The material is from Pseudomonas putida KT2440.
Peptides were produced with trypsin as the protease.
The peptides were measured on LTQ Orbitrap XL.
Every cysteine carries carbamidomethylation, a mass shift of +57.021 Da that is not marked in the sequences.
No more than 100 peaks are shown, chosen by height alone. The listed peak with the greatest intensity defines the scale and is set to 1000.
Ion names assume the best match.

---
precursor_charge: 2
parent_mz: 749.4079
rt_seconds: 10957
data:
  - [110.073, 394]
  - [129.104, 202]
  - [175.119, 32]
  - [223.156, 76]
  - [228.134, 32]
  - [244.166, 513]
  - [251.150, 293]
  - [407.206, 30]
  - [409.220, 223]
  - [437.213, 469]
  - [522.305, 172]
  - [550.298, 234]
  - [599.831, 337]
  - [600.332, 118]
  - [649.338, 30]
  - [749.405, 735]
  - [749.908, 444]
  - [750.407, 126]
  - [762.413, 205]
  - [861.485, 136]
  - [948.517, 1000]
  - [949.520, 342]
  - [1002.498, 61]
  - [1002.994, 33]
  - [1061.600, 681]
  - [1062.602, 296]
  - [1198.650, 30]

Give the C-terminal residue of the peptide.
Residue: arginine (R).

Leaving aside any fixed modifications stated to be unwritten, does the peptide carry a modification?
Nope.

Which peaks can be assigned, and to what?
  175.119 y1
  407.206 y3
  649.338 y5
  762.413 y6
  861.485 y7
  948.517 y8
  1061.600 y9
  1198.650 y10
  599.831 y10^2+
  437.213 b4
  550.298 b5
  409.220 a4
  522.305 a5
  749.405 precursor^2+
  223.156 internal LH-CO
  251.150 internal LH
  110.073 Imm-H
  600.332 y10^2+ isotope
  749.908 precursor^2+ isotope
  750.407 precursor^2+ 2nd isotope
  949.520 y8 isotope
  1062.602 y9 isotope

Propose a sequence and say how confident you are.
GELHLSVLIETMR
Estimated probability: 0.99

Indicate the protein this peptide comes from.
Large ribosomal subunit assembly factor BipA (typA, Q88CY5), residues 362 to 374.

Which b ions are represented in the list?
b4 and b5.

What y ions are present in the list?
y1, y3, y5, y6, y7, y8, y9 and y10.

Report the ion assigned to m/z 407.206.
m/z 407.206 corresponds to y3, i.e. the last 3 residues (TMR), charge 1+.